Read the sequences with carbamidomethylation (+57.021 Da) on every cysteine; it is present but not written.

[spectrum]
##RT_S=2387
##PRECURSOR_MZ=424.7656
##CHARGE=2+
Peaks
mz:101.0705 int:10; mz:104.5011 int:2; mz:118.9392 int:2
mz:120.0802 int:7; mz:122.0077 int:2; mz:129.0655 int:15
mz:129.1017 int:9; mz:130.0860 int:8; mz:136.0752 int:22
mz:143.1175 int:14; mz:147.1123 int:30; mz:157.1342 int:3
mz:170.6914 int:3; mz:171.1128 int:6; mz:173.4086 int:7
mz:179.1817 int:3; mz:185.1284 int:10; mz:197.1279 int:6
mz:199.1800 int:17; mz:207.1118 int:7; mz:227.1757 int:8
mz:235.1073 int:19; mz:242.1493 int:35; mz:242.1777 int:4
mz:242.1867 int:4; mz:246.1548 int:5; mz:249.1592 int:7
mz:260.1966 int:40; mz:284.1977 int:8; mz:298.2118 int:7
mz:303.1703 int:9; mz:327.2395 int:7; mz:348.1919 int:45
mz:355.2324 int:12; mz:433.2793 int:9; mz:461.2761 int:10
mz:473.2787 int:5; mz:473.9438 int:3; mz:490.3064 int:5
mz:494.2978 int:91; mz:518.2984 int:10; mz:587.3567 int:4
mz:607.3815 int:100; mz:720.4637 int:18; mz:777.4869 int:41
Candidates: {"AGLLAYLK": 0.99}
Mods: none | Monoisotopic mass: 847.5167 Da | Matched intensity: 86% | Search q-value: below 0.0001 | Protein match: 3-oxoacyl-[acyl-carrier-protein] reductase FabG (fabG3, A0A0D8FRX8) | Taxon: Ferrimicrobium acidiphilum | Observed mass: 847.517 Da
Fragment matches: 147.1123: y1 | 260.1966: y2 | 494.2978: y4 | 607.3815: y5 | 720.4637: y6 | 777.4869: y7 | 129.0655: b2 | 242.1493: b3 | 355.2324: b4 | 129.1017: y1-H2O | 130.0860: y1-NH3 | 242.1867: y2-H2O | 101.0705: a2 | 327.2395: a4 | 143.1175: int. GL-CO | 157.1342: int. LA-CO | 171.1128: int. GL | 185.1284: int. LA | 199.1800: int. LL-CO | 207.1118: int. AY-CO | 227.1757: int. LL | 235.1073: int. AY | 284.1977: int. GLL | 298.2118: int. LLA | 348.1919: int. LAY | 461.2761: int. LLAY | 136.0752: imm(Y)

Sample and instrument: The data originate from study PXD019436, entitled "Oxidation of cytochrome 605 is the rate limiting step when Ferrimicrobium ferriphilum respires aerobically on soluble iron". Taxon: Ferrimicrobium acidiphilum DSM 19497. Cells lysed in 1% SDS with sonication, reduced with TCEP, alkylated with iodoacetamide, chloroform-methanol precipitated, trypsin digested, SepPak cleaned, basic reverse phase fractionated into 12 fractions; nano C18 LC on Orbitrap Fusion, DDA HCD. Conditions of this sample: strain: DSM 19497; material: cells. Protease for the digest: trypsin. Recorded with HCD fragmentation (instrument: Orbitrap Fusion).